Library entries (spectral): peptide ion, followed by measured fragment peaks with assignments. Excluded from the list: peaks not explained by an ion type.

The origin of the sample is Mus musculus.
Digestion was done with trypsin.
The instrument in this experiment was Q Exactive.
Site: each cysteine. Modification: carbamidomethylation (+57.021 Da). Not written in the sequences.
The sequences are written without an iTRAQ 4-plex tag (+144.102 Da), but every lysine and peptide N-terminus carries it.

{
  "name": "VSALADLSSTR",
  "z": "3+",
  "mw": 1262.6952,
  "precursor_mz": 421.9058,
  "m_z": [145.109, 158.092, 175.119, 244.178, 363.198, 402.247, 450.230, 515.331, 563.316, 678.341, 701.396],
  "relInt": [100, 19, 82, 12, 13, 53, 43, 20, 14, 11, 12],
  "ann": ["intact tag", "y(1)-17", "y(1)", "b(1)", "y(3)", "b(3)", "y(4)", "b(4)", "y(5)", "y(6)", "b(6)"]
}
Posterior probability: 99%

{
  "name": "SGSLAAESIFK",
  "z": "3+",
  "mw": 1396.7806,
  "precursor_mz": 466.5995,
  "m_z": [102.055, 120.081, 145.109, 173.129, 201.087, 201.123, 232.141, 291.215, 348.200, 358.184, 376.195, 438.283, 461.284, 471.268, 489.279, 532.322, 551.368, 560.316, 631.354, 638.400, 749.434, 760.396, 829.418, 847.429],
  "relInt": [12, 16, 10, 16, 5, 4, 4, 57, 4, 11, 20, 100, 15, 21, 42, 6, 12, 75, 31, 15, 3, 11, 13, 5],
  "ann": ["imm. E", "imm. F", "intact tag", "internal-SL-28", "internal-AE", "internal-SL", "b(1)", "y(1)", "a(3)", "b(3)-18", "b(3)", "y(2)", "a(4)", "b(4)-18", "b(4)", "a(5)", "y(3)", "b(5)", "b(6)", "y(4)", "y(5)-18", "b(7)", "b(8)-18", "b(8)"]
}
Posterior probability: 99%

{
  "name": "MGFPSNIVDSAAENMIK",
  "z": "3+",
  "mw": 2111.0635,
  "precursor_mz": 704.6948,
  "m_z": [120.081, 145.108, 201.087, 291.215, 299.135, 315.130, 404.299, 452.245, 480.240, 535.340, 646.314, 649.382, 664.323, 750.373, 760.354, 778.365, 849.463, 863.455, 891.452, 990.516, 1007.532, 1105.542, 1122.558],
  "relInt": [11, 15, 6, 69, 8, 8, 40, 25, 74, 19, 13, 21, 7, 7, 13, 100, 22, 6, 41, 6, 7, 7, 14],
  "ann": ["imm. F", "intact tag", "internal-AE", "y(1)", "internal-PSN", "internal-AEN", "y(2)", "a(3)", "b(3)", "y(3)", "b(5)-18", "y(4)", "b(5)", "a(6)", "b(6)-18", "b(6)", "y(6)", "a(7)", "b(7)", "b(8)", "y(8)", "b(9)", "y(9)"]
}
Posterior probability: 99%